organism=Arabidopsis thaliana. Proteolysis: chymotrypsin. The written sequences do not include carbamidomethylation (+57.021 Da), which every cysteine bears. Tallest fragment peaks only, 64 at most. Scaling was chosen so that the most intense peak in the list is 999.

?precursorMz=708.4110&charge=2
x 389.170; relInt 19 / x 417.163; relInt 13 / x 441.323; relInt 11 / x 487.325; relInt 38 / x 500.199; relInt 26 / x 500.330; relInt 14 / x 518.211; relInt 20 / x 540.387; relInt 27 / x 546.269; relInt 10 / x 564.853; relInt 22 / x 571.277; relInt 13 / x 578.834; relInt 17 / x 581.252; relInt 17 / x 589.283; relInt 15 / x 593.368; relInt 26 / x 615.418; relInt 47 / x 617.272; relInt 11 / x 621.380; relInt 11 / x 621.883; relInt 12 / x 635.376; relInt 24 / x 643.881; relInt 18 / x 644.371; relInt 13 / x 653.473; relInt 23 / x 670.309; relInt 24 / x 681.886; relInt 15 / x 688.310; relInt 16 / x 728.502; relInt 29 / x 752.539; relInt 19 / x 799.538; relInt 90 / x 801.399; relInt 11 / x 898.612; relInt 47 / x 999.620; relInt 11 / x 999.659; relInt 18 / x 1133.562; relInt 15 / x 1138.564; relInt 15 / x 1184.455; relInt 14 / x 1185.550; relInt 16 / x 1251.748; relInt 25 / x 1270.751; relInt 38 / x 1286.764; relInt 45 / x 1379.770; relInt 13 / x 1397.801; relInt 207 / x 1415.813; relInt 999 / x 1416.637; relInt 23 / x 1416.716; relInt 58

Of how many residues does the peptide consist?
13 amino acid residues.

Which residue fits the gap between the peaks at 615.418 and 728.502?
Taking the difference yields 113.084, in agreement with leucine or isoleucine (L/I), residue mass 113.084.

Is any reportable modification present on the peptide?
No, there is none to report.

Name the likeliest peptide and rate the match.
ETGETVAIKKVLQ
Reliability: firm

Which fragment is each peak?
487.325  y4
615.418  y5
728.502  y6
799.538  y7
898.612  y8
999.659  y9
500.330  y9++
564.853  y10++
593.368  y11++
1286.764  y12
643.881  y12++
417.163  b4
518.211  b5
617.272  b6
688.310  b7
801.399  b8
578.834  b11++
635.376  b12++
500.199  b5-H2O
670.309  b7-H2O
1251.748  b12-H2O
389.170  a4
589.283  a6
1415.813  precursor

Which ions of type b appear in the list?
b4, b5, b6, b7, b8, b11 and b12.

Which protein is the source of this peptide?
Shaggy-related protein kinase epsilon (ASK5, Q8VZD5), residues 95 to 107; number of other genes with the same peptide: 11.

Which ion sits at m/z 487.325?
m/z 487.325 is labelled y4, which refers to the last 4 residues (KVLQ), charge 1+.

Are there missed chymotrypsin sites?
1 in total, after L12.